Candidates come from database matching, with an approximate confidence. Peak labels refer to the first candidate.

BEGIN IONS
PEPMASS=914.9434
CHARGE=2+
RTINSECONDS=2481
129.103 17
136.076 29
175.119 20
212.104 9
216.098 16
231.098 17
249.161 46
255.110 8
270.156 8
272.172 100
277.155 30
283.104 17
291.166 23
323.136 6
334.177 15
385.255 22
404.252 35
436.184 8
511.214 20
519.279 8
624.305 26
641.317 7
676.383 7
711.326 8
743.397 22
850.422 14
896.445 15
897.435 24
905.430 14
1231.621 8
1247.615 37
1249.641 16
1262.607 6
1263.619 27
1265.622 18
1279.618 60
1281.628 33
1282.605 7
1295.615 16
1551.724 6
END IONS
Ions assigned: 175.119 y1, 272.172 y2, 385.255 y3, 676.383 y5, 1279.618 y10, 1551.724 y13, 277.155 b2, 334.177 b3, 1262.607 y10-NH3, 249.161 a2, 905.430 parent-H2O++, 212.104 int PN, 216.098 int SQ, 436.184 int YGSQ, 136.076 imm(Y), 1263.619 y10-NH3 13C
Match: IYGSQPNFNMQYIPR via the M+1 peak (toss-up, 50%); IYGSQ[+0.9840]PNFNMQYIPR (toss-up, 40%)

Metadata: Sample from Homo sapiens. Proteolytic enzyme: trypsin. For these spectra the fragmentation method was HCD.